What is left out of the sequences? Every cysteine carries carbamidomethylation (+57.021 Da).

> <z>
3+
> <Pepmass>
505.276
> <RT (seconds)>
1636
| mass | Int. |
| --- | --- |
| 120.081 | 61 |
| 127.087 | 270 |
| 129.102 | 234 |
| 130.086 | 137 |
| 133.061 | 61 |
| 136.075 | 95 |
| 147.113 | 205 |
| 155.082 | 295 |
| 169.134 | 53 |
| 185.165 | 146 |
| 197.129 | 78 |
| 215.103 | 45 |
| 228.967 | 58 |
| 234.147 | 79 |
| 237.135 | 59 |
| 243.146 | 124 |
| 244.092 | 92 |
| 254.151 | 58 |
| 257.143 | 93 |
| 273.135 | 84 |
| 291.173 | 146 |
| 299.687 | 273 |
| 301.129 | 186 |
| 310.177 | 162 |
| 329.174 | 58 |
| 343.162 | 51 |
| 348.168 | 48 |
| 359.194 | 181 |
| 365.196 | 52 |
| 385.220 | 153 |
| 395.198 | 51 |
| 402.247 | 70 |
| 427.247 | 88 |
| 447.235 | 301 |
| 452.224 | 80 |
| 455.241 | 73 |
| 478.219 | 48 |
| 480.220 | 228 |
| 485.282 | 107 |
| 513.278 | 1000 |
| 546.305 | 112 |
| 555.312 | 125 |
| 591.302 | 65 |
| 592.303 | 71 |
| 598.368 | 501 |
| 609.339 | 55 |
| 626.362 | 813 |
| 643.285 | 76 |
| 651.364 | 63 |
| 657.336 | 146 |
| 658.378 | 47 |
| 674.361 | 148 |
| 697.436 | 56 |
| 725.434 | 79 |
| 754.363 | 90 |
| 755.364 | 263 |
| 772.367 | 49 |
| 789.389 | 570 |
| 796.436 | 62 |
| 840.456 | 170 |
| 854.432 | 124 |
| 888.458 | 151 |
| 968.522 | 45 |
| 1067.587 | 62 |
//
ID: LRDQLVDQVHYK
Match confidence: 99%
Runners-up: n/a
Mods: none; Calculated mass: 1512.8049 Da; Share of listed intensity explained: 69%; Bond coverage: 9 of 11; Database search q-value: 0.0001; Measured neutral mass: 1512.806 Da
Fragment assignments:
mz,ion
513.278,b4
626.362,b5
789.389,y6
598.368,a5
447.235,y3
127.087,b2-NH3 2+
129.102,y1-H2O
480.220,internal DQVH
147.113,y1
301.129,internal HY
840.456,b7
310.177,y2
385.220,b3
888.458,y7
674.361,y5
657.336,y5-NH3
130.086,y1-NH3
546.305,y4
485.282,a4
136.075,Y immonium
257.143,b4 2+
244.092,internal DQ
273.135,internal HY-CO
725.434,b6
1067.587,b9
237.135,internal VH
329.174,y5-NH3 2+
697.436,a6
609.339,b5-NH3
365.196,internal QVH
343.162,internal VDQ
395.198,y6 2+
772.367,y6-NH3
215.103,internal VD
968.522,b8

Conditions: Experimental condition: organism: Metallosphaera javensis; material: whole cells; treatment: none (host monoculture). Proteins were proteolysed with trypsin. Spectra were acquired by HCD fragmentation; the instrument was Orbitrap Exploris 480.